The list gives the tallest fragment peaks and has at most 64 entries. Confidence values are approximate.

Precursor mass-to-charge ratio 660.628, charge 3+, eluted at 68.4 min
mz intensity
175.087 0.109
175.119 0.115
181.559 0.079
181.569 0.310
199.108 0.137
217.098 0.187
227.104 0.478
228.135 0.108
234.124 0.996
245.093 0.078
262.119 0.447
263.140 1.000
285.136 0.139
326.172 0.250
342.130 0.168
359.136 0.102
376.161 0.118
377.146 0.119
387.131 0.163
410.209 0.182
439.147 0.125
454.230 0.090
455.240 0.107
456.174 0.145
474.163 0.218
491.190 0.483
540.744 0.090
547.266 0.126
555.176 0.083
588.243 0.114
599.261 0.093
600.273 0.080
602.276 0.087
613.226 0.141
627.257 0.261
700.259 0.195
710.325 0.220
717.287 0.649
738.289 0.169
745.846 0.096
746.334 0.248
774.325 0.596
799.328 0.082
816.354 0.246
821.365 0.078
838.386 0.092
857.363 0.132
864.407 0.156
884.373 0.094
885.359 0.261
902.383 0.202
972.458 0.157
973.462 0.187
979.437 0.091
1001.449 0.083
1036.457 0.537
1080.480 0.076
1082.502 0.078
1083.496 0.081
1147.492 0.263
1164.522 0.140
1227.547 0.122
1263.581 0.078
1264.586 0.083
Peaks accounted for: 263.14 is y2 | 410.21 is y3 | 547.27 is y4 | 864.41 is y6 | 979.44 is y7 | 1036.46 is y8 | 1164.52 is y9 | 1263.58 is y10 | 262.12 is b2 | 376.16 is b3 | 491.19 is b4 | 588.24 is b5 | 717.29 is b6 | 816.35 is b7 | 972.46 is y8-CH4SO | 1147.49 is y9-NH3 | 245.09 is b2-NH3 | 359.14 is b3-NH3 | 474.16 is b4-NH3 | 700.26 is b6-NH3 | 799.33 is b7-NH3 | 234.12 is a2 | 199.11 is internal-PE-CO | 227.10 is internal-PE | 228.14 is internal-VQ | 285.14 is internal-HF | 326.17 is internal-PEV | 342.13 is internal-DPE | 377.15 is internal-FND | 454.23 is internal-PEVQ | 455.24 is internal-K(+42.01)HF | 456.17 is internal-NDPE | 602.28 is internal-M(+15.99)K(+42.01)HF | 973.46 is y8-CH4SO iso1 | 1264.59 is y10 iso1
Possible peptides: {"NFNDPEVQGDM(+15.99)K(+42.01)HFPF": 0.99}
Formula: C89H122N22O28S
Share of listed intensity explained: 66%
Backbone bonds with an ion: 12 of 15
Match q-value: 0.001
From protein: Heat shock protein SSA2 (SSA2, P10592)
Location: 75-90
Organism: Saccharomyces cerevisiae
Measured neutral mass: 1978.862 Da
Termini: one end was not made by the enzyme

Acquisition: Species of origin: Saccharomyces cerevisiae. Sample conditions: material: cells; medium: medium lacking leucine and uracil. Digestion protease: trypsin. Fragmentation by HCD; spectra measured on Orbitrap Eclipse.